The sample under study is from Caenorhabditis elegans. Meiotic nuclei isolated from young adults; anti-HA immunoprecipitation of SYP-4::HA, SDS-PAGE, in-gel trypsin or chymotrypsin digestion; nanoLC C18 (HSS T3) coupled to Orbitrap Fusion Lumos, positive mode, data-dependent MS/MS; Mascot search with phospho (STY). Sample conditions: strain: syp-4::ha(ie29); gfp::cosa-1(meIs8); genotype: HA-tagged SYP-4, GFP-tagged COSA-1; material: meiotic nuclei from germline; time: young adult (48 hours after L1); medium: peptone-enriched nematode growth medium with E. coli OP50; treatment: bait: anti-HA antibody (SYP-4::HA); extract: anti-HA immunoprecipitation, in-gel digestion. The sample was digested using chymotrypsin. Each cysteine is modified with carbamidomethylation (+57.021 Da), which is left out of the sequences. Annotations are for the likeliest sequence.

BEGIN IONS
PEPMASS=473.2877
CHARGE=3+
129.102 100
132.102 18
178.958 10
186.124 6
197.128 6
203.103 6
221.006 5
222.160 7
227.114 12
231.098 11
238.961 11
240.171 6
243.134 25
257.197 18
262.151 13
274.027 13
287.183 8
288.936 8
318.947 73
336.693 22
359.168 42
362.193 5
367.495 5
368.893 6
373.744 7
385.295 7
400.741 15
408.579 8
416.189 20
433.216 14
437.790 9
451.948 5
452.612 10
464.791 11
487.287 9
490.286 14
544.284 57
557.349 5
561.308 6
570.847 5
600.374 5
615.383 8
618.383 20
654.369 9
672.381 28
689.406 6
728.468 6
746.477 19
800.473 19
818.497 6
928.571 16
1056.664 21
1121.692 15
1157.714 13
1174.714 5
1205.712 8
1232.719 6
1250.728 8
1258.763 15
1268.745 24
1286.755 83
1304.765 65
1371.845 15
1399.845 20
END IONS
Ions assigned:
- y1, 132.102
- y3, 362.193
- y4, 490.286
- y5, 618.383
- y6, 746.477
- y6(2+), 373.744
- y7(2+), 437.790
- y10, 1174.714
- b3, 359.168
- b4, 416.189
- b5, 544.284
- b6, 672.381
- b6(2+), 336.693
- b7, 800.473
- b7(2+), 400.741
- b8, 928.571
- b8(2+), 464.791
- b9, 1056.664
- b10, 1157.714
- b11, 1286.755
- y2-18, 243.134
- y5-18, 600.374
- y6-18, 728.468
- b2-17, 227.114
- b6-18, 654.369
- b10-17(2+), 570.847
- b11-18, 1268.745
- a11, 1258.763
- internal-GK, 186.124
- internal-TE-28, 203.103
- internal-TE, 231.098
- internal-KK, 257.197
- internal-KKK, 385.295
- internal-KKTE, 487.287
First choice: SRDGKKKKKTEL
Probability: 99%
Calculated mass: 1416.8413 Da; Explained intensity: 56%; Cleavages seen: 10 of 11; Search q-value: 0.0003; Protein: Protein disulfide-isomerase (pdi-3, G5ED07); Observed mass: 1416.841 Da; Order taken from the database: S1-R2